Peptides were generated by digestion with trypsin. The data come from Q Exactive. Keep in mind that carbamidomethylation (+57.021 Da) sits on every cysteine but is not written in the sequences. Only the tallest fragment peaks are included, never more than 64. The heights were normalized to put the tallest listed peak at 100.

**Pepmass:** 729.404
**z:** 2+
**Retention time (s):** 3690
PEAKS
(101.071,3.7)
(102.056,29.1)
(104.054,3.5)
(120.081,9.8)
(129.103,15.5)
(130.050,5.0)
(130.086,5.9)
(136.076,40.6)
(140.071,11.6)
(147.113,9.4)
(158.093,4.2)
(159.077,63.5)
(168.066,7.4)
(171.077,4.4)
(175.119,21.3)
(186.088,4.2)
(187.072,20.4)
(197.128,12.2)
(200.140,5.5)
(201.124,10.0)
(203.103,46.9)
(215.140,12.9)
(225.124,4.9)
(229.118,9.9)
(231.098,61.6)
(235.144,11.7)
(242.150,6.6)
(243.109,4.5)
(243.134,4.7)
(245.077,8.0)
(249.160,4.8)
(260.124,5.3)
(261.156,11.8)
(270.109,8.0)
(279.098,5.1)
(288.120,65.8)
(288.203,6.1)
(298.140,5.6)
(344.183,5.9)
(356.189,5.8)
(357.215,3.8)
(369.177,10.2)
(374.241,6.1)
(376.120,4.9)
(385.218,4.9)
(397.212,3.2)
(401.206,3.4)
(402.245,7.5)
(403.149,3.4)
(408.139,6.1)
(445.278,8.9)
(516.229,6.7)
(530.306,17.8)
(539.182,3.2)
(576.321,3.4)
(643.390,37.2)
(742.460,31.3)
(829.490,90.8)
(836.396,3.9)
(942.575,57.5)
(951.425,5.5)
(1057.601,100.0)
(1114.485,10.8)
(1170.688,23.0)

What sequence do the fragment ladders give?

In neutral form, the 2+ precursor at m/z 729.404 has a mass of 1456.793 Da.

y series, read from the C-terminus, beginning at water plus a proton (19.018):
y1 175.119: +156.101 = R
y2 288.203: +113.084 = L/I
y3 402.245: +114.042 = N
y4 530.306: +128.061 = Q
y5 643.390: +113.084 = L/I
y6 742.460: +99.070 = V
y7 829.490: +87.030 = S
y8 942.575: +113.085 = L/I
y9 1057.601: +115.026 = D
y10 1170.688: +113.087 = L/I
From the end of the y ladder to the whole peptide (MH+): 287.11 = a gap (could be T + W, in either order)

We read the b series from the N-terminus, starting from a proton (1.007):
b2 159.077: +158.070 = a gap (could be A + S, or G + T, in either order)
b3 288.120: +129.043 = E
b4 401.206: +113.086 = L/I
b5 516.229: +115.023 = D

What the steps support is (158.070 Da)ELDLSVLQNLR; they leave the rest open. L stands for leucine or isoleucine, which have the same mass.

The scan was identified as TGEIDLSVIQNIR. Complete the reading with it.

158.070 Da is TG, whose residues add up to 158.069.
Calculated mass 1456.789 Da; observed 1456.793 Da.

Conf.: 0.99
Fragment assignments:
| m/z | ion |
|---|---|
| 101.071 | imm. Q |
| 102.056 | imm. E |
| 158.093 | y1-NH3 |
| 159.077 | b2 |
| 175.119 | y1 |
| 187.072 | GE internal |
| 201.124 | LS internal |
| 215.140 | EI-CO internal |
| 225.124 | EI-H2O internal |
| 229.118 | ID internal |
| 242.150 | IQ internal |
| 243.109 | QN internal |
| 243.134 | EI internal |
| 260.124 | a3 |
| 270.109 | b3-H2O |
| 288.120 | b3 |
| 288.203 | y2 |
| 385.218 | y3-NH3 |
| 401.206 | b4 |
| 402.245 | y3 |
| 516.229 | b5 |
| 530.306 | y4 |
| 643.390 | y5 |
| 742.460 | y6 |
| 829.490 | y7 |
| 942.575 | y8 |
| 1057.601 | y9 |
| 1170.688 | y10 |
Looks chimeric with: TEIYDEMMANLK, charge 2, m/z 729.34; its peaks: y1 147.113, b2 231.098, b3 344.183, y3 374.241, y4 445.278, y5 576.321, y7 836.396, y8 951.425, y9 1114.485